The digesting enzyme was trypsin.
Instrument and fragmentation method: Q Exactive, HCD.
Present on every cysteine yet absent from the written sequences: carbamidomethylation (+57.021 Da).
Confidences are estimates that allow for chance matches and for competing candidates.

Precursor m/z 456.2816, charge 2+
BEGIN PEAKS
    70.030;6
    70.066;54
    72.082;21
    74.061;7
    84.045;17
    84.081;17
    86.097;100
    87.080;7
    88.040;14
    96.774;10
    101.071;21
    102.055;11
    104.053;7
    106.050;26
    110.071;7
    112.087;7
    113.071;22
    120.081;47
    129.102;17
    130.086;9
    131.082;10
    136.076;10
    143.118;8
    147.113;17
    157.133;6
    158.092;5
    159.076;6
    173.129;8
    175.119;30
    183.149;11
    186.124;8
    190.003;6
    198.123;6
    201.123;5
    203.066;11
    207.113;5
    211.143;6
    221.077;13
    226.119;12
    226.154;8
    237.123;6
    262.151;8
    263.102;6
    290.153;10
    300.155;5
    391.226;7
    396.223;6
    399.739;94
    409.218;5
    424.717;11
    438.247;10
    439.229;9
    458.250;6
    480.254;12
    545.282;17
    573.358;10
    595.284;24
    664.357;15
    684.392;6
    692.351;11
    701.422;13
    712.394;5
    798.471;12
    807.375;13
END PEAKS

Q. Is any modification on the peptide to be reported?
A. None.

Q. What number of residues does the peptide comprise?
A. The peptide is 8 residues long.

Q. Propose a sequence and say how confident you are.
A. LPQALLEK (prob. 95%)

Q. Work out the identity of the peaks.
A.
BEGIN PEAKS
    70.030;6 [?]
    70.066;54 [imm. P]
    72.082;21 [?]
    74.061;7 [?]
    84.045;17 [imm. E-H2O]
    84.081;17 [imm. K-NH3]
    86.097;100 [imm. L/I]
    87.080;7 [?]
    88.040;14 [?]
    96.774;10 [?]
    101.071;21 [imm. Q]
    102.055;11 [imm. E]
    104.053;7 [?]
    106.050;26 [?]
    110.071;7 [?]
    112.087;7 [?]
    113.071;22 [?]
    120.081;47 [?]
    129.102;17 [y1-H2O+]
    130.086;9 [y1-NH3+]
    131.082;10 [?]
    136.076;10 [?]
    143.118;8 [?]
    147.113;17 [y1+]
    157.133;6 [?]
    158.092;5 [?]
    159.076;6 [?]
    173.129;8 [?]
    175.119;30 [?]
    183.149;11 [a2+]
    186.124;8 [?]
    190.003;6 [?]
    198.123;6 [?]
    201.123;5 [?]
    203.066;11 [?]
    207.113;5 [?]
    211.143;6 [b2+]
    221.077;13 [?]
    226.119;12 [?]
    226.154;8 [?]
    237.123;6 [?]
    262.151;8 [?]
    263.102;6 [?]
    290.153;10 [?]
    300.155;5 [?]
    391.226;7 [y7-NH3++]
    396.223;6 [?]
    399.739;94 [y7++]
    409.218;5 [?]
    424.717;11 [?]
    438.247;10 [?]
    439.229;9 [?]
    458.250;6 [?]
    480.254;12 [?]
    545.282;17 [?]
    573.358;10 [y5+]
    595.284;24 [?]
    664.357;15 [?]
    684.392;6 [y6-NH3+]
    692.351;11 [?]
    701.422;13 [y6+]
    712.394;5 [?]
    798.471;12 [y7+]
    807.375;13 [?]
END PEAKS

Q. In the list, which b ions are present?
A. b2.

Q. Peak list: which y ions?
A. y1, y5, y6 and y7.

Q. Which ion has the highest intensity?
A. m/z 86.097 = imm. L/I; the immonium ion of leucine or isoleucine.

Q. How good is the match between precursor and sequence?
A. m/z (calc) = 456.2817; error = -0.1 ppm.